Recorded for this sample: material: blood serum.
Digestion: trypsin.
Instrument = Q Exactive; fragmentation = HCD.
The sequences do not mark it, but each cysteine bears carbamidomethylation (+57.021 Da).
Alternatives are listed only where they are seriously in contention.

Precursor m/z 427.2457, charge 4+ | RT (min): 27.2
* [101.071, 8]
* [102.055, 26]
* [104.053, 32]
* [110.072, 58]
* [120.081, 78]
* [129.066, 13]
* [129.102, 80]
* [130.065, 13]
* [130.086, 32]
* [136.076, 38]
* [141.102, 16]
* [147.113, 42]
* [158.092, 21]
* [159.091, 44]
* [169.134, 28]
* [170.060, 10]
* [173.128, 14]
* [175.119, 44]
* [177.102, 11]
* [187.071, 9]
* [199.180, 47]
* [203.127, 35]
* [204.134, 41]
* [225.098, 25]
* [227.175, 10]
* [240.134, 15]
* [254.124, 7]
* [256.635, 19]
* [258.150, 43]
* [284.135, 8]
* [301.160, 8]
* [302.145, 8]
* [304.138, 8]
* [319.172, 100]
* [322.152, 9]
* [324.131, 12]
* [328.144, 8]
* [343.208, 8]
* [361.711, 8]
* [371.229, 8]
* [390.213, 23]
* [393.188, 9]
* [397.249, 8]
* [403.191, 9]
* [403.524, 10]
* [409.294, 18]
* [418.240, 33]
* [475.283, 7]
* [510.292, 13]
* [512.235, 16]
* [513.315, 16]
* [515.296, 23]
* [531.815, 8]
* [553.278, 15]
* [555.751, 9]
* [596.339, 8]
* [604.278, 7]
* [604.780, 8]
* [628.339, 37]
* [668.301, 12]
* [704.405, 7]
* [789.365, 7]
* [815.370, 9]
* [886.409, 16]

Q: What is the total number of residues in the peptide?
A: 16 amino acid residues.

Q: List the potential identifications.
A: EKLITHVLAGEPVGSR
How sure: confident, 99%
Alternative assignments: none close

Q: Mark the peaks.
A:
y(3): 319.172
imm H: 110.072
y(1): 175.119
y(4): 418.240
a(1): 102.055
y(5): 515.296
y(1)-NH3: 158.092
b(2)-H2O: 240.134
y(3)-NH3: 302.145
y(3)-H2O: 301.160
b(10)²⁺: 531.815
b(11)²⁺: 596.339
b(6)²⁺: 361.711
b(3): 371.229
b(6)-H2O: 704.405

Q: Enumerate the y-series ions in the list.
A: y1, y3, y4 and y5.